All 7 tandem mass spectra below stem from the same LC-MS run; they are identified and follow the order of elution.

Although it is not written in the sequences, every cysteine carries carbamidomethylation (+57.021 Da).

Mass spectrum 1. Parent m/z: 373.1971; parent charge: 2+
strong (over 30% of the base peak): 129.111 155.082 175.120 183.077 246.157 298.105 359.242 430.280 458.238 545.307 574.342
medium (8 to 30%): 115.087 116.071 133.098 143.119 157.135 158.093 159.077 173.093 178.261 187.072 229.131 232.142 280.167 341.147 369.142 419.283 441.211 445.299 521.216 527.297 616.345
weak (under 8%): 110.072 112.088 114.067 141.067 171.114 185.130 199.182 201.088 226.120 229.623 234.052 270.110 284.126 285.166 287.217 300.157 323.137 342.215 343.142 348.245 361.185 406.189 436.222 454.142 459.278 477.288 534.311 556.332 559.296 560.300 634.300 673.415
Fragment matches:
175.120: y1+ +R
246.157: y2+ +A
359.242: y3+ +L
430.280: y4+ +A
545.307: y5+ +D
616.345: y6+ +A
201.088: b2+ +EA
158.093: y1-NH3+
229.131: y2-NH3+
342.215: y3-NH3+
527.297: y5-H2O+
183.077: b2-H2O+
298.105: b3-H2O+
369.142: b4-H2O+
173.093: a2+
157.135: AL-CO internal
159.077: AD-CO internal
185.130: AL internal
187.072: AD internal
300.157: DAL internal
112.088: imm R-NH3
Call: EADALAR
ID confidence: very strong, 99%
Not ruled out: nothing close
Monoisotopic mass: 744.3766 Da; Taxon: Rhizobium etli; Residues the ladder does not order: none

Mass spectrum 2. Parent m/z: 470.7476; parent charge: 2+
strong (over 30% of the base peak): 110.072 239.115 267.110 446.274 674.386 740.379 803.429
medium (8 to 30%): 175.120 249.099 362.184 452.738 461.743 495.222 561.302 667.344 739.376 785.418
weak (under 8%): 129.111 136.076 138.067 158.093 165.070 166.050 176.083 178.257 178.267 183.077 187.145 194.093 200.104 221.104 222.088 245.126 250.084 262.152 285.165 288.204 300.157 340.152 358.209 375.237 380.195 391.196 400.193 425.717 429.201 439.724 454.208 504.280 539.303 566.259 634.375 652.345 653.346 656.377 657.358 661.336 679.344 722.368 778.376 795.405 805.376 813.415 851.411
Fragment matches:
175.120: y1+ +R
262.152: y2+ +S
375.237: y3+ +L
446.274: y4+ +A
561.302: y5+ +D
674.386: y6+ +L
803.429: y7+ +E
267.110: b2+ +HE
380.195: b3+ +L
495.222: b4+ +D
566.259: b5+ +A
679.344: b6+ +L
158.093: y1-NH3+
245.126: y2-NH3+
358.209: y3-NH3+
656.377: y6-H2O+
657.358: y6-NH3+
785.418: y7-H2O+
249.099: b2-H2O+
362.184: b3-H2O+
661.336: b6-H2O+
239.115: a2+
461.743: p-H2O++
300.157: LDA internal
429.201: ELDA internal
110.072: imm H
Call: HELDALSR
ID confidence: very strong, 99%
Not ruled out: nothing close
Monoisotopic mass: 939.4774 Da; Taxon: Rhizobium etli; Residues the ladder does not order: none
Likely co-fragmented peptide: M[Oxidation]QYLTDR, 2+, precursor 471.72. Ions: y3+ 391.196, y4+ 504.280, y5+ 667.344, y6+ 795.405

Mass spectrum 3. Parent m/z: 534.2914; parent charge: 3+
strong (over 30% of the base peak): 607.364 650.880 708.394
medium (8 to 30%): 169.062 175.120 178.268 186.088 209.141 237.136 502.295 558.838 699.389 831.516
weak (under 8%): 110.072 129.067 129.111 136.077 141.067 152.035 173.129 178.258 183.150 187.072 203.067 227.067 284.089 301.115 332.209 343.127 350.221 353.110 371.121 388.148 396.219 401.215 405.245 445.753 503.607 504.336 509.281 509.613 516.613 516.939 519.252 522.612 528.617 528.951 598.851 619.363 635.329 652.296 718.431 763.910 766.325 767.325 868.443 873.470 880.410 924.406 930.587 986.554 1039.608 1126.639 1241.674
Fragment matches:
175.120: y1+ +R
401.215: y3+ +PE
635.329: y5+ +PH
396.219: y6++ +R
445.753: y7++ +V
502.295: y8++ +L
558.838: y9++ +I
607.364: y10++ +P
650.880: y11++ +S
708.394: y12++ +D
186.088: b2+ +GQ
301.115: b3+ +D
388.148: b4+ +S
873.470: y7-NH3+
986.554: y8-NH3+
598.851: y10-NH3++
699.389: y12-H2O++
763.910: y13-NH3++
169.062: b2-NH3+
284.089: b3-NH3+
371.121: b4-NH3+
528.617: p-NH3+++
203.067: DS internal
110.072: imm H
528.951: p-NH3+++ isotope
Call: GQDSPILVRPHPER
ID confidence: very strong, 99%
Not ruled out: nothing close
Monoisotopic mass: 1599.8481 Da; Taxon: Rhizobium etli; Residues the ladder does not order: G1-Q2, P10-H11, P12-E13

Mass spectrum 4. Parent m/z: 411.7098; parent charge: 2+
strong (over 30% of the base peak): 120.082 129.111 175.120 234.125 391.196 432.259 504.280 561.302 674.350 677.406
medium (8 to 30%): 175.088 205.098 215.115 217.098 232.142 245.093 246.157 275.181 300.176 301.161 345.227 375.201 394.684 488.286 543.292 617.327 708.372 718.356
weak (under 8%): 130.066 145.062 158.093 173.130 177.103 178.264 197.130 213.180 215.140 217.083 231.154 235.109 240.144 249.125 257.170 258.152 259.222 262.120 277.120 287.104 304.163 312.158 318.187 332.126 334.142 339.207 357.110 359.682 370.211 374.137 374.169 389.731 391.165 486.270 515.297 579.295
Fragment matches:
175.120: y1+ +R
232.142: y2+ +G
345.227: y3+ +I
432.259: y4+ +S
561.302: y5+ +E
708.372: y6+ +F
262.120: b2+ +NF
391.165: b3+ +E
158.093: y1-NH3+
215.115: y2-NH3+
543.292: y5-H2O+
245.093: b2-NH3+
374.137: b3-NH3+
234.125: a2+
217.083: ES internal
249.125: FE-CO internal
277.120: FE internal
120.082: imm F
Call: NFESIGR
ID confidence: very strong, 99%
Not ruled out: nothing close
Monoisotopic mass: 821.4032 Da; Taxon: Rhizobium etli; Residues the ladder does not order: none

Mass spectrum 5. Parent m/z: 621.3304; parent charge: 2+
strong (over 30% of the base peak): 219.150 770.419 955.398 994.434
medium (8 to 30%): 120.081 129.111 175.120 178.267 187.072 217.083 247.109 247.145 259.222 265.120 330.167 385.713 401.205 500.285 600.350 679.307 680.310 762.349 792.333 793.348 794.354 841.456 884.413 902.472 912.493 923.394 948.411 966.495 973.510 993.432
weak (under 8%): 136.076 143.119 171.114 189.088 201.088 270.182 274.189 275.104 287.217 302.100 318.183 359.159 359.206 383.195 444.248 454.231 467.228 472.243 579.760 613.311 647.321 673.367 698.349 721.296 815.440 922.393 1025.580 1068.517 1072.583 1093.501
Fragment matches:
175.120: y1+ +R
359.206: y3+ +PS
673.367: y7+
770.419: y8+ +P
385.713: y8++
841.456: y9+ +A
912.493: y10+ +A
1025.580: y11+ +L
217.083: b2+ +SE
330.167: b3+ +L
401.205: b4+ +A
472.243: b5+ +A
383.195: b4-H2O+
454.231: b5-H2O+
189.088: a2+
444.248: a5+
Call: SELAAPTAAAPSR
ID confidence: very strong, 99%
Not ruled out: nothing close
Monoisotopic mass: 1240.6412 Da; Taxon: Rhizobium etli; Residues the ladder does not order: S1-E2, T7-A10, P11-S12
Likely co-fragmented peptide: FVAENPDYER, 2+, precursor 620.29. Ions: b2+ 247.145, b3+ 318.183, y3+ 467.228, y5+ 679.307, y6+ 793.348, y7+ 922.393, y8+ 993.432

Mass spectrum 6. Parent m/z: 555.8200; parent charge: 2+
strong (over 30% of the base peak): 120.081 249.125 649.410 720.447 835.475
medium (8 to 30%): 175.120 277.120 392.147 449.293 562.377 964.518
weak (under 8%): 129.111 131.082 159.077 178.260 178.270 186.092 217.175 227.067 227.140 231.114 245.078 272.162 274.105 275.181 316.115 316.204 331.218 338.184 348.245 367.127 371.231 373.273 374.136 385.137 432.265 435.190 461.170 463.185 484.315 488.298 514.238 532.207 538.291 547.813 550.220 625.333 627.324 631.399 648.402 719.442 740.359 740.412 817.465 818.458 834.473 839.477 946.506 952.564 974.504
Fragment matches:
175.120: y1+ +R
514.238: y4+ +SHD
627.324: y5+ +I
740.412: y6+ +L
839.477: y7+ +V
952.564: y8+ +L
159.077: b2+ +SA
272.162: b3+ +L
371.231: b4+ +V
484.315: b5+ +L
131.082: a2+
Call: SALVLISHDR
ID confidence: strong, 90%
Not ruled out: nothing close
Monoisotopic mass: 1109.6193 Da; Taxon: Rhizobium etli; Residues the ladder does not order: S1-A2, S7-D9

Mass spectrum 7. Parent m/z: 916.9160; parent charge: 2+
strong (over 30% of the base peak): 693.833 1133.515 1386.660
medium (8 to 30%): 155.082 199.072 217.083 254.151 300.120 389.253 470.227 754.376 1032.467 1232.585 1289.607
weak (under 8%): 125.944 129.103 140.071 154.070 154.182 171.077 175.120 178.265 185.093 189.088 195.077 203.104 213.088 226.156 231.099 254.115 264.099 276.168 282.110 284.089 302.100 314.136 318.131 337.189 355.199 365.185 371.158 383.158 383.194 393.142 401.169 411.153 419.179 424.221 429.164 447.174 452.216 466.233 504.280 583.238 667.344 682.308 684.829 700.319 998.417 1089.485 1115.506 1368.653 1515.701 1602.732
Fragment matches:
175.120: y1+ +R
276.168: y2+ +T
389.253: y3+ +L
504.280: y4+ +D
667.344: y5+ +Y
754.376: y6+ +S
1032.467: y8+ +DY
1133.515: y9+ +T
1232.585: y10+ +V
1289.607: y11+ +G
1386.660: y12+ +P
693.833: y12++
1515.701: y13+ +E
1602.732: y14+ +S
231.099: b2+ +ET
318.131: b3+ +S
447.174: b4+ +E
700.319: b7+ +PGV
1115.506: y9-H2O+
1368.653: y12-H2O+
684.829: y12-H2O++
213.088: b2-H2O+
300.120: b3-H2O+
429.164: b4-H2O+
583.238: b6-H2O+
682.308: b7-H2O+
203.104: a2+
419.179: a4+
155.082: PG internal
171.077: TS-H2O internal
189.088: TS internal
199.072: SE-H2O internal
217.083: SE internal
254.151: PGV internal
314.136: SEP internal
355.199: PGVT internal
371.158: SEPG internal
383.194: EPGV internal
470.227: PGVTD internal
Call: ETSEPGVTDYSYDLTR
ID confidence: very strong, 99%
Not ruled out: nothing close
Monoisotopic mass: 1831.8112 Da; Residues the ladder does not order: E1-T2, D9-Y10

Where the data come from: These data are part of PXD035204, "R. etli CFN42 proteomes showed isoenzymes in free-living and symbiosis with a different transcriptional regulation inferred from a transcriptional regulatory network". The biological source of the sample is Rhizobium etli CFN 42. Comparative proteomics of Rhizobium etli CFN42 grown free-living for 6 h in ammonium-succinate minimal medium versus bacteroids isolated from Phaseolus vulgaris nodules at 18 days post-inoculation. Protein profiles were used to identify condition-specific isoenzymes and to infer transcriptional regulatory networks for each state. Sample conditions: strain: CFN42; material: bacteroids from root nodules; setting: symbiosis with Phaseolus vulgaris; time: 18 days post-inoculation. The protease used was trypsin. Setup: LTQ, HCD.